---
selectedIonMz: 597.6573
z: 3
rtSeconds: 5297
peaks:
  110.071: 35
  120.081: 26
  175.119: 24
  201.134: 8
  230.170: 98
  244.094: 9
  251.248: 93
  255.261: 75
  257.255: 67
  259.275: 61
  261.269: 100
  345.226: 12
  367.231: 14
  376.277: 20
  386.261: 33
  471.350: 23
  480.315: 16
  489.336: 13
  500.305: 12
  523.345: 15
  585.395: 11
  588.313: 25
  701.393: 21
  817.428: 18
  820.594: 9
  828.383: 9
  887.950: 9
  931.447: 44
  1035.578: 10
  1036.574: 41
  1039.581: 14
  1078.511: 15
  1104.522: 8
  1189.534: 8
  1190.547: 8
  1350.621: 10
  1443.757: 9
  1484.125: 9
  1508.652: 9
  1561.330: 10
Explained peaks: 230.170 (cleaved tag), 931.447 (y8), 120.081 (immonium F), 588.313 (y5), 175.119 (y1), 471.350 (b2), 701.393 (y6), 1078.511 (y9), 345.226 (y3), 585.395 (b3), 1190.547 (y10-NH3 13C), 1189.534 (y10-NH3)
Peptide candidates:
1) LK(tmt)NQFDDINEAVR - almost certain
Elemental formula: C75[13C]4H128N21[15N]O25 | Calculated mass: 1789.9526 Da | Error: -1.4 ppm | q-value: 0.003 | Protein: Transcriptional coactivator p15 (PC4) C-terminal domain-containing protein (MGAL_10B093231, A0A8B6C4L7) | Taxon: Mytilus galloprovincialis | Precursor neutral mass: 1789.950 Da | Stretches of unproven order: L1-K2, N9-E10, A11-V12

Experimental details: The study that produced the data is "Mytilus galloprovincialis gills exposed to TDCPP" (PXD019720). The sample comes from Mytilus galloprovincialis. Enzyme used for proteolysis: trypsin. For these measurements the instrument was LTQ Orbitrap Elite.